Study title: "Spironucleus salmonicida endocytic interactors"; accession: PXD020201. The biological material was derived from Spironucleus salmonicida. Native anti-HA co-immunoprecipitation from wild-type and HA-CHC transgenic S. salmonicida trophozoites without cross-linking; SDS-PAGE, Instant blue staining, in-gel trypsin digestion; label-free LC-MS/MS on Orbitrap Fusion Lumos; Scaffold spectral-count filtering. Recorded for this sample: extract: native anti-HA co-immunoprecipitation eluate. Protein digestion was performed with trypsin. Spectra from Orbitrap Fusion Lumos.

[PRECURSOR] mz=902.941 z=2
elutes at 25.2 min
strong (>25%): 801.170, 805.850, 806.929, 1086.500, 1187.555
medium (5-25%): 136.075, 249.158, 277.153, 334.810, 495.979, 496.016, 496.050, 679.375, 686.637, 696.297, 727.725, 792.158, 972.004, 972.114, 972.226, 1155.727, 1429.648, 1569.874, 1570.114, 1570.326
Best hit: YLVNQTDEYYQQLK
Posterior probability: 90%
PTMs: none
Formula: C82H121N19O27
Share of listed intensity explained: 25%
Backbone bonds with an ion: 5 of 13
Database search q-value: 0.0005
Protein match: Kinase, ULK (SS50377_13696, V6LZN6)
Position in protein: 382-395
Annotation:
679.375  y5
1086.500  y8 +DEY
1187.555  y9 +T
1429.648  y11 +NQ
277.153  b2 +YL
249.158  a2
136.075  immonium Y